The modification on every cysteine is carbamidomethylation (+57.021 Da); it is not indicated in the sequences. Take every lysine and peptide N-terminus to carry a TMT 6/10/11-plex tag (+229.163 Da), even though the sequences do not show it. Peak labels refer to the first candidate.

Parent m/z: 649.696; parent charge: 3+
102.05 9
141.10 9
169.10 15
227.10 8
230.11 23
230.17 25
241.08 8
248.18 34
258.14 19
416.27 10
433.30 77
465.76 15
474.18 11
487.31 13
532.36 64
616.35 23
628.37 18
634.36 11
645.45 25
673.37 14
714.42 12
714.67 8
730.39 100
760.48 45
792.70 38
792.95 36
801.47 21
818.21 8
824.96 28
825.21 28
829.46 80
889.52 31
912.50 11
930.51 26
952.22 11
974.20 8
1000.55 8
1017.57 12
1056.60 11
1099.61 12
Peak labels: no ion series assigned
Matches: unknown

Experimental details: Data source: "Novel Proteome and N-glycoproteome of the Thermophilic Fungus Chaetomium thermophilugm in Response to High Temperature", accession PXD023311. Sample from Thermochaetoides thermophila. Sample details: strain: CGMCC 3.17990; material: mycelium; medium: CCM medium; time: 3 days growth; temperature: 30, 50 and 55 °C mixed in one TMT set; fraction: 6. The digest was prepared with trypsin. These are HCD spectra acquired on Q Exactive Plus.